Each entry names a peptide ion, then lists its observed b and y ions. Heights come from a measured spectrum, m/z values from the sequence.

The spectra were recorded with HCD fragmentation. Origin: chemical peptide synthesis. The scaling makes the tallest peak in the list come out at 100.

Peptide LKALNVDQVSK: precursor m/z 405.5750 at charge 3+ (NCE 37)
147.1128	34	y1
234.1448	100	y2
242.1863	17	b2
270.6788	2	b5 2+
313.2234	24	b3
333.2133	35	y3
426.3075	12	b4
461.2718	16	y4
540.3504	11	b5
576.2988	38	y5
639.4188	2	b6
675.3672	6	y6
754.4457	2	b7
789.4101	2	y7

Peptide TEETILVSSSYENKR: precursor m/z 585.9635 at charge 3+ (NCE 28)
175.1190	4	y1
231.0975	67	b2
355.1850	1	y5 2+
360.1401	12	b3
398.7010	3	y6 2+
417.2568	3	y3
442.2170	5	y7 2+
461.1878	6	b4
485.7331	23	y8 2+
535.2673	26	y9 2+
546.2994	6	y4
574.2719	6	b5
591.8093	51	y10 2+
648.3513	25	y11 2+
687.3560	2	b6
698.8752	40	y12 2+
709.3628	7	y5
763.3965	100	y13 2+
796.3948	9	y6
827.9178	14	y14 2+
883.4268	13	y7
970.4589	45	y8
1069.5272	20	y9
1182.6113	8	y10

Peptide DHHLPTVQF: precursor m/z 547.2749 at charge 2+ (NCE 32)
166.0863	55	y1
253.0931	14	b2
294.1448	18	y2
300.6481	6	b5 2+
351.1719	18	b6 2+
390.1520	60	b3
400.7061	9	b7 2+
464.7354	4	b8 2+
503.2361	100	b4
591.3137	5	y5
701.3365	32	b6
800.4050	17	b7
928.4636	7	b8

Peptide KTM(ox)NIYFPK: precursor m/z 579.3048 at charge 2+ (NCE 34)
147.1128	19	y1
230.1499	2	b2
244.1656	100	y2
302.6598	1	b5 2+
377.1853	1	b3
391.2340	17	y3
491.2282	4	b4
554.2973	6	y4
604.3123	15	b5
667.3813	2	y5
767.3756	11	b6
781.4243	4	y6
914.4440	11	b7
928.4597	3	y7
1029.5073	5	y8

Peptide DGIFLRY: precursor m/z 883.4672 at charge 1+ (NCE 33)
286.1397	25	b3
338.1823	3	y2
433.2082	14	b4
451.2664	3	y3
546.2922	3	b5
598.3348	2	y4
702.3933	11	b6
768.4403	100	y6

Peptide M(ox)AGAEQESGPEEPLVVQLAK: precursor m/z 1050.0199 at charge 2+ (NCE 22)
147.1128	5	y1
218.1499	15	y2
219.0798	8	b2
276.1013	6	b3
331.2340	22	y3
347.1384	24	b4
459.2926	56	y4
476.1810	34	b5
558.3610	73	y5
604.2396	32	b6
657.4294	18	y6
733.2821	61	b7
812.4330	8	y15 2+
820.3141	43	b8
867.5662	92	y8
876.9543	8	y16 2+
877.3356	37	b9
912.4729	6	y17 2+
940.9836	37	y18 2+
974.3884	1	b10
976.5022	7	y19 2+
996.6088	23	y9
1103.4310	14	b11
1125.6514	2	y10
1222.7042	82	y11
1232.4736	54	b12
1279.7256	91	y12
1366.7577	100	y13
1442.6104	12	b14
1495.8003	39	y14
1541.6788	35	b15
1623.8589	28	y15
1640.7472	26	b16
1752.9014	15	y16
1768.8058	8	b17
1881.8899	6	b18
1952.9270	1	b19

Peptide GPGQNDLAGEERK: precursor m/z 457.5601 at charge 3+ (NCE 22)
152.1106	2	y2 2+
155.0815	13	b2
212.1030	4	b3
303.2139	1	y2
309.6639	6	y5 2+
340.1616	3	b4
345.1825	6	y6 2+
401.7245	7	y7 2+
432.2565	3	y3
459.2380	3	y8 2+
516.2595	18	y9 2+
561.2991	2	y4
569.2314	11	b6
580.2888	9	y10 2+
608.7994	100	y11 2+
618.3206	16	y5
657.3259	1	y12 2+
682.3155	5	b7
689.3577	11	y6

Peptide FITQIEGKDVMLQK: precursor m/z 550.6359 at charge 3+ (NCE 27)
147.1128	3	y1
261.1598	10	b2
275.1714	2	y2
388.2554	2	y3
459.7575	3	y8 2+
519.2960	2	y4
524.2788	2	y9 2+
580.8208	7	y10 2+
618.3643	2	y5
644.8501	5	y11 2+
695.3740	100	y12 2+
733.3913	4	y6
751.9160	13	y13 2+
918.5077	4	y8
1047.5503	5	y9
1160.6344	5	y10

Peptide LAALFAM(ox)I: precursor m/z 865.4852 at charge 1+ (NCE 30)
185.1284	38	b2
256.1656	100	b3
279.1373	81	y2
350.1744	64	y3
369.2496	34	b4
497.2428	56	y4
516.3181	28	b5
587.3552	54	b6
610.3269	24	y5

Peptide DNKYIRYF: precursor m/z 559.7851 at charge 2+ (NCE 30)
166.0863	3	y1
230.0771	9	b2
329.1496	4	y2
358.1721	4	b3
395.7140	7	b6 2+
445.2502	26	y6 2+
477.2456	5	b7 2+
485.2507	23	y3
502.2716	29	y7 2+
521.2354	10	b4
598.3348	53	y4
634.3195	2	b5
761.3981	100	y5
790.4206	2	b6
889.4930	16	y6

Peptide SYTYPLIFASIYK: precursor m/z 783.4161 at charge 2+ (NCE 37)
147.1128	12	y1
251.1026	100	b2
310.1761	40	y2
352.1503	50	b3
423.2602	9	y3
510.2922	27	y4
526.3130	5	y9 2+
581.3293	22	y5
728.3978	36	y6
841.4818	22	y7
954.5659	10	y8
1051.6187	38	y9
1214.6820	4	y10
1315.7296	3	y11

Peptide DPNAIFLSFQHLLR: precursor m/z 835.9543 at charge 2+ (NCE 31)
175.1190	6	y1
213.0870	7	b2
288.2030	5	y2
327.1299	24	b3
398.1670	73	b4
401.2871	5	y3
507.2982	2	y8 2+
511.2511	26	b5
538.3460	9	y4
580.8324	5	y9 2+
637.3744	2	y10 2+
658.3195	13	b6
666.4045	9	y5
672.8929	5	y11 2+
729.9144	2	y12 2+
771.4036	6	b7
778.4408	13	y13 2+
813.4730	17	y6
858.4356	1	b8
900.5050	51	y7
1013.5891	44	y8
1160.6575	100	y9
1273.7416	33	y10
1344.7787	10	y11
1458.8217	4	y12